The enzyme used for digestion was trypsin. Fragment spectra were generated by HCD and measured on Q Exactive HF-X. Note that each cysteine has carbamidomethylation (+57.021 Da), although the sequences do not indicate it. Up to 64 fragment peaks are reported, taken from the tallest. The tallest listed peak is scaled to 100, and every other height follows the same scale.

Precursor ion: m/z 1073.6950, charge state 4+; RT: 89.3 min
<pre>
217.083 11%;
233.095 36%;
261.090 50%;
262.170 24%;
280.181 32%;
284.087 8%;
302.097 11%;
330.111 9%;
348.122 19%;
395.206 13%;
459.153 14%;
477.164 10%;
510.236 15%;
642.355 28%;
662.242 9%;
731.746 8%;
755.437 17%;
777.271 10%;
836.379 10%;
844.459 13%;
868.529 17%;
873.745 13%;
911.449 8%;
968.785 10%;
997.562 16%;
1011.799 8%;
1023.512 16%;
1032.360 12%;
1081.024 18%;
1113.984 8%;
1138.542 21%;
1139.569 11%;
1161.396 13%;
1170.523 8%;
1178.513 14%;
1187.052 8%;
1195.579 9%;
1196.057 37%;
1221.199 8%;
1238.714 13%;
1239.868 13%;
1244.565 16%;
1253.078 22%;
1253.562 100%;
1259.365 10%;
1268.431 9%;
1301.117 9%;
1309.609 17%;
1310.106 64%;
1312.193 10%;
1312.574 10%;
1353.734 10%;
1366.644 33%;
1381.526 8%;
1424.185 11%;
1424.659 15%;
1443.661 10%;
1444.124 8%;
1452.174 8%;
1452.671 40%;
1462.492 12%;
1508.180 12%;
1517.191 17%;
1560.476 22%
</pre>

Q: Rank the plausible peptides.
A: MESEGGADDS(ph)AEEGDLLDDDDNEDR(+6)GDDQLELIK(+4)DDEK(+4)
Reliability: confident
Alternative assignments: -

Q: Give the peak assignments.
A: 280.181 = y(2); 395.206 = y(3); 510.236 = y(4); 642.355 = y(5); 755.437 = y(6); 868.529 = y(7); 997.562 = y(8); 1238.714 = y(10); 1353.734 = y(11); 844.459 = y(14)++; 1023.512 = y(17)++; 1081.024 = y(18)++; 1138.542 = y(19)++; 1196.057 = y(20)++; 1253.562 = y(21)++; 1310.106 = y(22)++; 873.745 = y(22)+++; 1366.644 = y(23)++; 911.449 = y(23)+++; 1424.185 = y(24)++; 1452.671 = y(25)++; 968.785 = y(25)+++; 1517.191 = y(26)++; 1011.799 = y(26)+++; 261.090 = b(2); 348.122 = b(3); 477.164 = b(4); 662.242 = b(7); 777.271 = b(8); 1259.365 = b(12); 1560.476 = b(15); 262.170 = y(2)-H2O; 1187.052 = y(20)-H2O++; 1244.565 = y(21)-H2O++; 1301.117 = y(22)-H2O++; 1443.661 = y(25)-H2O++; 1508.180 = y(26)-H2O++; 330.111 = b(3)-H2O; 459.153 = b(4)-H2O; 1032.360 = b(11)-H3PO4; 1161.396 = b(12)-H3PO4; 1462.492 = b(15)-H3PO4; 233.095 = a(2); 217.083 = internal-ES; 302.097 = internal-ADD

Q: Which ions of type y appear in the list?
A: y2, y3, y4, y5, y6, y7, y8, y10, y11, y14, y17, y18, y19, y20, y21, y22, y23, y24, y25 and y26.

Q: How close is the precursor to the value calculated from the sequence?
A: The error is +1.1 ppm, given a calculated m/z of 1073.6938.

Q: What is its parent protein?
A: Heterogeneous nuclear ribonucleoproteins C1/C2 (HNRNPC, P07910), residues 251 to 288.

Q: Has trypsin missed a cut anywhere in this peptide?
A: No.